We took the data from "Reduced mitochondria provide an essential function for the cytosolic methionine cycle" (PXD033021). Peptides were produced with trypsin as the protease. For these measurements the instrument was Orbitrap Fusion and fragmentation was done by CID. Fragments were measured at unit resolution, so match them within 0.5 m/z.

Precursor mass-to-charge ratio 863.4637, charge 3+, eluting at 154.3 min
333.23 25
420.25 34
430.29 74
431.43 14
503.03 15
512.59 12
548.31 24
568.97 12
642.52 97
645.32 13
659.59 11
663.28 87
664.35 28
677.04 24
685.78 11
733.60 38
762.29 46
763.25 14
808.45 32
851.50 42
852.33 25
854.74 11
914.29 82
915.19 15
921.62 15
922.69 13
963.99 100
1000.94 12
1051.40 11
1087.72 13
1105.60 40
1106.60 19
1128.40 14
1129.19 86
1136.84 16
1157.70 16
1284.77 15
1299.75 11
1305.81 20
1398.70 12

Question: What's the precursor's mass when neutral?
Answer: Neutral mass: 2587.369 Da; formula: (m/z − 1.00728) × 3.

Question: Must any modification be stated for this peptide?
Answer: Yes. Present: a TMT 6/10/11-plex tag on the N-terminus.

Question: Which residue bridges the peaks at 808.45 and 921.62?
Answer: Subtraction gives 113.17, which matches the residue mass of leucine or isoleucine (L/I) (113.08).

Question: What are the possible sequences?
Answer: (tmt)-TVPPLALTNFSIDEVVDQSGTR
Match confidence: 0.99

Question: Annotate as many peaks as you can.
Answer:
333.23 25 y3
420.25 34 y4
430.29 74 b2
431.43 14 b2 13C
503.03 15 n/a
512.59 12 n/a
548.31 24 y5
568.97 12 b9 2+
642.52 97 b10 2+
645.32 13 y6-H2O
659.59 11 n/a
663.28 87 y6
664.35 28 y6 13C
677.04 24 b11-H2O 2+
685.78 11 b11 2+
733.60 38 b12-H2O 2+
762.29 46 y7
763.25 14 y7 13C
808.45 32 b6
851.50 42 n/a
852.33 25 n/a
854.74 11 n/a
914.29 82 b15 2+
915.19 15 n/a
921.62 15 b7
922.69 13 n/a
963.99 100 b16 2+
1000.94 12 n/a
1051.40 11 n/a
1087.72 13 n/a
1105.60 40 y10
1106.60 19 y10 13C
1128.40 14 n/a
1129.19 86 n/a
1136.84 16 b9
1157.70 16 n/a
1284.77 15 n/a
1299.75 11 n/a
1305.81 20 y12
1398.70 12 n/a

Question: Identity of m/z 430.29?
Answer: Assignment for m/z 430.29: b2, i.e. the first 2 residues (TV), charge 1+.

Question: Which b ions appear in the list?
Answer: b2, b6, b7, b9, b10, b11, b15 and b16.

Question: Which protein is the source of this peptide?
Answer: GH3 auxin-responsive promoter-binding protein (PAPYR_4907, A0ABQ8UL01), residues 935 to 956.

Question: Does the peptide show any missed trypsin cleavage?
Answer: None.